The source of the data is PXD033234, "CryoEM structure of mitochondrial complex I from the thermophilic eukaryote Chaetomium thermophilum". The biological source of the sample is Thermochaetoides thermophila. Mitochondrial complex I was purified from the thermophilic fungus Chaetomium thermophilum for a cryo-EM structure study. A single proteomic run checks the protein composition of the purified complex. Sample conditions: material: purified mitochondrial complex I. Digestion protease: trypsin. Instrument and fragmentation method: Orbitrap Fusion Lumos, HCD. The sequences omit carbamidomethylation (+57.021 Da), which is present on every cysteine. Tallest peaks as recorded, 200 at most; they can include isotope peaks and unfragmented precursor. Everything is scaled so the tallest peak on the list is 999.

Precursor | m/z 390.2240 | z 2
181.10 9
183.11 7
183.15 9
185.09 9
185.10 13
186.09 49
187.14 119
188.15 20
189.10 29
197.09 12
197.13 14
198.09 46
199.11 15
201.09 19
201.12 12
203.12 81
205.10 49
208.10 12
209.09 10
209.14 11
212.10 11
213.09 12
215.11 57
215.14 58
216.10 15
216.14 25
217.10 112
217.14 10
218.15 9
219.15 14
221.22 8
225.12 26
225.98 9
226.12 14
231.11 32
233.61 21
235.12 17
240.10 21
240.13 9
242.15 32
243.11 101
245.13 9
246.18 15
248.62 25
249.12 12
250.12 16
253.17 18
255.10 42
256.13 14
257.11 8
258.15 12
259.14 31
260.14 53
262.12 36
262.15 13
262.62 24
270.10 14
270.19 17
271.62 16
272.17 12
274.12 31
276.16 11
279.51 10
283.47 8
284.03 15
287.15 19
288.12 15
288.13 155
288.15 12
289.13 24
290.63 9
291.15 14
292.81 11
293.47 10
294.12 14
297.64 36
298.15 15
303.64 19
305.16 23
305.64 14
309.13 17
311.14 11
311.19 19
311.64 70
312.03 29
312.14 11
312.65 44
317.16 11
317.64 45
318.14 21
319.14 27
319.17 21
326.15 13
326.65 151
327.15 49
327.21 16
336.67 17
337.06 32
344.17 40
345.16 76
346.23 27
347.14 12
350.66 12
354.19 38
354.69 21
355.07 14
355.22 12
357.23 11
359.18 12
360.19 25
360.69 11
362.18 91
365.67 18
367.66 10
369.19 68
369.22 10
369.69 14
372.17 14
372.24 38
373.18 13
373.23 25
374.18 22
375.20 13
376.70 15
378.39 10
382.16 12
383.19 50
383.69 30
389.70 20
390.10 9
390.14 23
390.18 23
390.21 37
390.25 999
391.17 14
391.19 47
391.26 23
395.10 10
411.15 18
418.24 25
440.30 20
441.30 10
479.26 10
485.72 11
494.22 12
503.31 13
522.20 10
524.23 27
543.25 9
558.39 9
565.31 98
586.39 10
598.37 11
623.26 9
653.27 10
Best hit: TLFVGSR
Confidence: high
Mods: none
Theoretical neutral mass: 778.4337 Da
Precursor error: -0.4 ppm
Explained intensity: 8%
Taxon: Chaetomium thermophilum
Neutral mass: 778.433 Da
What each peak is:
- a2, 187.14
- y5, 565.31
- b2, 215.14
- y4, 418.24
- y3, 319.17
- a2 isotope, 188.15
- b2-18, 197.13
- y2, 262.15